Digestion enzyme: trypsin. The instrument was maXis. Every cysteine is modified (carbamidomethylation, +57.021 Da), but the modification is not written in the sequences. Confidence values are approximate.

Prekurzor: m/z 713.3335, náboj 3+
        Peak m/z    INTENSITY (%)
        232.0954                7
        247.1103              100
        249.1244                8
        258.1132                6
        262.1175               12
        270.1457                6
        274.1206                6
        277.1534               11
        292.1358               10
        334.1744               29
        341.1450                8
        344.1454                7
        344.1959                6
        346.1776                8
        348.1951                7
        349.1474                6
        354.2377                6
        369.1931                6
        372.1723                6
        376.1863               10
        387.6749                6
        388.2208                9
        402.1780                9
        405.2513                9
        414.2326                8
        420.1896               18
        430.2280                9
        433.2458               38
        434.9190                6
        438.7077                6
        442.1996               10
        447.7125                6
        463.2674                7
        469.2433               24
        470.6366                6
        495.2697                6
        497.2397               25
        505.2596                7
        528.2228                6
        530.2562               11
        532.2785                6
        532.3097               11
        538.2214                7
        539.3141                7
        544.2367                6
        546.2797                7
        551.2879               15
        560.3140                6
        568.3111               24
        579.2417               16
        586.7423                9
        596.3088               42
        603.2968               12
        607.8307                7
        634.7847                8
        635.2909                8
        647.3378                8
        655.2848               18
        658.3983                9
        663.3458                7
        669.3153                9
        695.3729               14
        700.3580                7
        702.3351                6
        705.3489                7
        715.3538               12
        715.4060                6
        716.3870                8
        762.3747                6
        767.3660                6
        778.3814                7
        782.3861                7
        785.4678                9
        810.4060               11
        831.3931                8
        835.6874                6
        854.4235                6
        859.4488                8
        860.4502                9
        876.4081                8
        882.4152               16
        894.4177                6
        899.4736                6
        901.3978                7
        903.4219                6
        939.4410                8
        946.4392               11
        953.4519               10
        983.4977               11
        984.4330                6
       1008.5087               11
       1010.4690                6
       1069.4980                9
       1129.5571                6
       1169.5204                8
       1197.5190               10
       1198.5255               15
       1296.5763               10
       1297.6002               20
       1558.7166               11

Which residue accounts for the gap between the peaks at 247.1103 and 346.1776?
The gap amounts to 99.0673; the matching residue is valine (V) at residue mass 99.0684.

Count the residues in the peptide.
19 residues in total.

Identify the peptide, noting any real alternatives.
YGLYVVDEANIETHGMVPM
Confidence: near certain

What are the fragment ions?
247.1103 → y2 +PM
346.1776 → y3 +V
901.3978 → y8
334.1744 → b3 +YGL
497.2397 → b4 +Y
596.3088 → b5 +V
695.3729 → b6 +V
810.4060 → b7 +D
939.4410 → b8 +E
1010.4690 → b9 +A
831.3931 → b15^2+
946.4392 → b17^2+ +MV
442.1996 → y8-18^2+
894.4177 → y16-17^2+
469.2433 → a4
568.3111 → a5
1069.4980 → prec^2+
344.1454 → int VDE
433.2458 → int GLYV

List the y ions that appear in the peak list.
y2, y3 and y8.

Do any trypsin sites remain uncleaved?
There are none.

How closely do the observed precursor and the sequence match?
m/z calculated: 713.3359. Resulting error: -3.4 ppm.

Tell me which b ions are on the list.
b3, b4, b5, b6, b7, b8, b9, b15 and b17.